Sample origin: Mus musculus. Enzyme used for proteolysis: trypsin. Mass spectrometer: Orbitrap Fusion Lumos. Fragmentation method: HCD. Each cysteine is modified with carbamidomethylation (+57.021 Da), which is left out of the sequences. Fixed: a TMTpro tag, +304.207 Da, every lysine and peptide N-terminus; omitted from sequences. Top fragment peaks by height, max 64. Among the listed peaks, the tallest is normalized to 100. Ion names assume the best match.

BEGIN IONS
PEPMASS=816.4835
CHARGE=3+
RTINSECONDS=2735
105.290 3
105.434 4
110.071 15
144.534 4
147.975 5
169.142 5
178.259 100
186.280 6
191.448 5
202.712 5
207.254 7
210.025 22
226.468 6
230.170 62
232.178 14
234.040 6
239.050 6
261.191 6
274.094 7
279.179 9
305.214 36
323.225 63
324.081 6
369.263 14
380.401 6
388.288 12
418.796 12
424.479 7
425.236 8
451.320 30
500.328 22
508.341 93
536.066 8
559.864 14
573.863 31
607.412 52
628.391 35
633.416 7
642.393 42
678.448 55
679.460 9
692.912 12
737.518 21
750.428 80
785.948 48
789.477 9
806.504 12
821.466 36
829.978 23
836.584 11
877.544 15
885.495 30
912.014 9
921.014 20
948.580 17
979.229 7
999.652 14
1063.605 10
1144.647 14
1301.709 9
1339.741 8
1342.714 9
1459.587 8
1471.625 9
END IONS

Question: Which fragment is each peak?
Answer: y1+ = 451.320, y2+ = 508.341, y3+ = 607.412, y4+ = 678.448, y5+ = 806.504, y6+ = 877.544, y7+ = 948.580, y8+ = 1063.605, y10+ = 1301.709, b1+ = 737.518, b1++ = 369.263, b2+ = 836.584, b2++ = 418.796, b3+ = 999.652, b3++ = 500.328, b4++ = 573.863, b5++ = 642.393, b6++ = 692.912, b7++ = 750.428, b8++ = 785.948, b9++ = 821.466, b10++ = 885.495, b11++ = 921.014, y5-NH3+ = 789.477, b11-H2O++ = 912.014, imm(H) = 110.071, cleaved tag = 305.214

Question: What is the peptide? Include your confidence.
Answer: KVYFHTDAAQAVGK, firm, 99%

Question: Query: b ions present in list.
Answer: b1, b2, b3, b4, b5, b6, b7, b8, b9, b10 and b11.

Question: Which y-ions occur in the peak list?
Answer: y1, y2, y3, y4, y5, y6, y7, y8 and y10.

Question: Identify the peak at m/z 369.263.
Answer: Ion: b1++. m/z: 369.263. Corresponds to the first residue (K), charge 2+.

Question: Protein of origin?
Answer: Cysteine desulfurase (Nfs1, Q9Z1J3), residues 228 to 241.